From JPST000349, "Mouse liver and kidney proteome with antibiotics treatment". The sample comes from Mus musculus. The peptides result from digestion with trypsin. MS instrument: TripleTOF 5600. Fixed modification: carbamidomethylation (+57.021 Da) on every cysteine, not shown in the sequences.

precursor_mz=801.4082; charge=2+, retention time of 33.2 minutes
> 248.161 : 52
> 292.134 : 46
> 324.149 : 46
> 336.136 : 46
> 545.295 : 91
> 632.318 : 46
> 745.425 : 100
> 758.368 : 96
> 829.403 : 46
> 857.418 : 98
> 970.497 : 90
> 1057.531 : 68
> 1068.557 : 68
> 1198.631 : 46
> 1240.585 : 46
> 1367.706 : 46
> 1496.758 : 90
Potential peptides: {"AYGIESHVLSPAETK": 0.99}
Elemental formula: C71H112N18O24; Monoisotopic mass: 1600.8097 Da; Share of listed intensity explained: 54%; Bond coverage: 7 of 14; Protein: Sarcosine dehydrogenase, mitochondrial (Sardh, Q99LB7); Taxon: Mus musculus; Order not shown by the fragments: A1-Y2, I4-E5, S6-V8, P11-E13, T14-K15
Assigned peaks:
> 248.161 : 52 <y(2)>
> 292.134 : 46 <b(3)>
> 324.149 : 46 <?>
> 336.136 : 46 <?>
> 545.295 : 91 <y(5)>
> 632.318 : 46 <y(6)>
> 745.425 : 100 <?>
> 758.368 : 96 <?>
> 829.403 : 46 <?>
> 857.418 : 98 <b(8)>
> 970.497 : 90 <b(9)>
> 1057.531 : 68 <b(10)>
> 1068.557 : 68 <y(10)>
> 1198.631 : 46 <?>
> 1240.585 : 46 <?>
> 1367.706 : 46 <y(13)>
> 1496.758 : 90 <?>